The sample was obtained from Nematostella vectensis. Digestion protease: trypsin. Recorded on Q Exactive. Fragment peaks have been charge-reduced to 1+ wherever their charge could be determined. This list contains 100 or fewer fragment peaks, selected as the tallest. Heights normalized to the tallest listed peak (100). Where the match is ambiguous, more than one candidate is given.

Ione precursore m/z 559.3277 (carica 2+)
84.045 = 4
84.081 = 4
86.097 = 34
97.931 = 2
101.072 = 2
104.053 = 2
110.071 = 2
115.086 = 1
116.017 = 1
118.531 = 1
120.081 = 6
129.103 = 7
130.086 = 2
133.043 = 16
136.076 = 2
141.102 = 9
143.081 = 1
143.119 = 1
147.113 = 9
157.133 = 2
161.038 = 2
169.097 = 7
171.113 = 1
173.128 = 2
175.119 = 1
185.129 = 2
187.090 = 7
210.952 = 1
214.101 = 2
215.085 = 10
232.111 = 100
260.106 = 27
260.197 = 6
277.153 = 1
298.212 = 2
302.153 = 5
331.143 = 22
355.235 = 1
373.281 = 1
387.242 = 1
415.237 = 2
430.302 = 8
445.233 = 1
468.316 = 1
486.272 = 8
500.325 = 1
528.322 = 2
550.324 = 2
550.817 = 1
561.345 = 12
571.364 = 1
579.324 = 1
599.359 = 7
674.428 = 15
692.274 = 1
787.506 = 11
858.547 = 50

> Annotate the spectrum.
84.081 → imm K-NH3
86.097 → imm L/I
104.053 → imm M
129.103 → y1-H2O
130.086 → y1-NH3
133.043 → a1
143.119 → internal-VA-CO
147.113 → y1
157.133 → internal-AL-CO
171.113 → internal-VA
185.129 → internal-AL
232.111 → a2
260.106 → b2
260.197 → y2
298.212 → internal-ALL
302.153 → internal-LMG
331.143 → b3
373.281 → y3
415.237 → internal-LLMG
430.302 → y4
550.324 → precursor-H2O 2+
550.817 → precursor-NH3 2+
561.345 → y5
674.428 → y6
787.506 → y7
858.547 → y8

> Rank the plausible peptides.
C(cam)VALLMGLIK
Assignment confidence: confident, 99%

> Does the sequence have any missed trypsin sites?
Zero missed sites.